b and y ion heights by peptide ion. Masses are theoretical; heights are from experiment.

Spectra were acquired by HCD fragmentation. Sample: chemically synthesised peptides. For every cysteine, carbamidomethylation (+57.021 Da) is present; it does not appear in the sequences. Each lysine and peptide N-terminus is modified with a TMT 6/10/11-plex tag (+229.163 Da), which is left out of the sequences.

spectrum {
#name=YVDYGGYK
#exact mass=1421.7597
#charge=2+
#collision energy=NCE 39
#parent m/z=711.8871
peak	Mass	abundance	label
1	376.276	68.0	y1
2	393.234	100.0	b1
3	492.302	26.0	b2
4	539.339	13.0	y2
5	596.361	16.0	y3
6	607.329	87.0	b3
7	653.382	30.0	y4
8	770.392	10.0	b4
9	816.445	44.0	y5
10	827.414	10.0	b5
11	884.435	11.0	b6
12	931.472	19.0	y6
13	1030.541	13.0	y7
14	1047.499	4.0	b7
}

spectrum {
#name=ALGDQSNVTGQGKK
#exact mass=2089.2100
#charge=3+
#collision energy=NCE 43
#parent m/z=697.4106
peak	Mass	abundance	label
1	301.207	100.0	b1
2	367.270	2.0	y2++
3	376.276	41.0	y1
4	395.781	11.0	y3++
5	414.291	41.0	b2
6	459.810	4.0	y4++
7	471.313	20.0	b3
8	488.321	15.0	y5++
9	538.845	12.0	y6++
10	586.340	78.0	b4
11	588.379	5.0	y7++
12	645.401	2.0	y8++
13	688.917	3.0	y9++
14	714.398	20.0	b5
15	733.534	3.0	y2
16	752.946	4.0	y10++
17	790.555	13.0	y3
18	801.430	13.0	b6
19	838.970	3.0	y12++
20	895.512	2.0	y13++
21	915.473	22.0	b7
22	918.614	4.0	y4
23	975.635	13.0	y5
24	1014.542	5.0	b8
25	1076.683	14.0	y6
26	1115.589	2.0	b9
27	1172.611	1.0	b10
28	1175.751	2.0	y7
29	1300.669	1.0	b11
}

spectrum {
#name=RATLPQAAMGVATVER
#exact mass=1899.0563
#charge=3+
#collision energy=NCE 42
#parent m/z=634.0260
peak	Mass	abundance	label
1	175.119	48.0	y1
2	193.639	4.0	b1++
3	229.158	1.0	b2++
4	279.682	11.0	b3++
5	304.162	6.0	y2
6	336.224	10.0	b4++
7	384.750	32.0	b5++
8	386.271	5.0	b1
9	403.230	6.0	y3
10	448.779	100.0	b6++
11	457.308	2.0	b2
12	484.298	46.0	b7++
13	504.278	12.0	y4
14	519.817	30.0	b8++
15	558.356	8.0	b3
16	575.315	26.0	y5
17	585.337	8.0	b9++
18	613.847	21.0	b10++
19	663.382	5.0	b11++
20	671.440	20.0	b4
21	674.383	9.0	y6
22	698.900	3.0	b12++
23	731.405	48.0	y7
24	749.424	2.0	b13++
25	768.493	2.0	b5
26	862.445	31.0	y8
27	896.552	11.0	b6
28	933.482	20.0	y9
29	967.589	5.0	b7
30	1004.519	21.0	y10
31	1038.626	6.0	b8
32	1132.578	5.0	y11
33	1226.688	3.0	b10
34	1229.631	5.0	y12
}

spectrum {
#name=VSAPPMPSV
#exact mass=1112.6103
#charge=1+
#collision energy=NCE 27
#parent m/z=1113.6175
peak	Mass	abundance	label
1	302.171	4.0	y3
2	329.239	6.0	b1
3	416.271	9.0	b2
4	487.308	49.0	b3
5	530.264	2.0	y5
6	584.361	11.0	b4
7	627.317	100.0	y6
8	698.354	5.0	y7
9	785.386	2.0	y8
10	812.454	36.0	b6
11	996.539	4.0	b8
}

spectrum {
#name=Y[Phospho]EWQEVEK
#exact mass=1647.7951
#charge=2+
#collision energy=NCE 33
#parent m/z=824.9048
peak	Mass	abundance	label
1	376.276	100.0	y1
2	473.200	42.0	b1
3	505.318	59.0	y2
4	602.242	57.0	b2
5	604.387	49.0	y3
6	733.429	38.0	y4
7	788.322	27.0	b3
8	861.488	23.0	y5
9	916.380	25.0	b4
10	1045.423	25.0	b5
11	1047.567	20.0	y6
12	1144.491	15.0	b6
13	1176.610	13.0	y7
14	1273.534	18.0	b7
}

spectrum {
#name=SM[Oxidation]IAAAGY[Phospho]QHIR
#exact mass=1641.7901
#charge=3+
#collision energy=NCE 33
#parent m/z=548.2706
peak	Mass	abundance	label
1	175.119	47.0	y1
2	288.203	22.0	y2
3	317.202	8.0	b1
4	398.679	12.0	y5++
5	425.262	18.0	y3
6	427.189	62.0	y6++
7	462.708	59.0	y7++
8	464.238	74.0	b2
9	498.227	24.0	y8++
10	533.745	9.0	y9++
11	553.320	17.0	y4
12	577.322	93.0	b3
13	678.304	10.0	b10++
14	719.396	49.0	b5
15	790.433	9.0	b6
16	796.350	20.0	y5
17	853.372	100.0	y6
18	924.409	60.0	y7
19	995.446	72.0	y8
20	1066.483	8.0	y9
}